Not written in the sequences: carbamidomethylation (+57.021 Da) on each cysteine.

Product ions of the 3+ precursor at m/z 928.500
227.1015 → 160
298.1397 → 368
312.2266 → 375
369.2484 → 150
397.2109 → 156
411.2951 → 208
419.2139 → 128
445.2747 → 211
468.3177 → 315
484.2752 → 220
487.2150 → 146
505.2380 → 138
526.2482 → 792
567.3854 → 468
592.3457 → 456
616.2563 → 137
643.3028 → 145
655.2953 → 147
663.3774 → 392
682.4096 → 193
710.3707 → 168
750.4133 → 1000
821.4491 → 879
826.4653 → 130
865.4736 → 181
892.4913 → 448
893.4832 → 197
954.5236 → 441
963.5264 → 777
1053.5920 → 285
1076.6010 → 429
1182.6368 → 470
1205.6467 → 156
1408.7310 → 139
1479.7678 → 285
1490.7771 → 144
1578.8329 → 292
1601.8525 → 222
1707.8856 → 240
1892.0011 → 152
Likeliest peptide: VVLVGVDGSGAVEPEAVELAAASAFQAVK
Confidence: near certain
Lower-ranked matches: none
Formula: C124H203N31O41; Share of listed intensity explained: 86%; Bonds covered: 20 of 28; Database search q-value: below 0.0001; Protein: Probable cytosol aminopeptidase (pepA, Q9A7M9); Protein's organism: Caulobacter vibrioides; Measured neutral mass: 2782.478 Da; Order taken from the database: V1-L3, G8-S9, G10-A11, P14-E15, Q26-K29
Identified fragments: 227.1015 internal EP, 298.1397 internal PEA, 312.2266 b3, 369.2484 internal VLVG, 411.2951 b4, 445.2747 y4, 468.3177 b5, 526.2482 internal PEAVE, 567.3854 b6, 592.3457 y5, 663.3774 y6, 682.4096 b7, 750.4133 y7, 821.4491 y8, 826.4653 b9, 865.4736 b10-H2O, 892.4913 y9, 954.5236 b11, 963.5264 y10, 1053.5920 b12, 1076.6010 y11, 1182.6368 b13, 1205.6467 y12, 1408.7310 b15, 1479.7678 b16, 1578.8329 b17, 1601.8525 y16, 1707.8856 b18, 1892.0011 b20

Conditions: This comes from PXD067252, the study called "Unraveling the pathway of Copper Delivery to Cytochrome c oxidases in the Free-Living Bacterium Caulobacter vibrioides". The sample is from Caulobacter vibrioides NA1000. Sample details: strain: NA1000; material: whole cells. Digestion: trypsin. MS instrument: timsTOF Pro.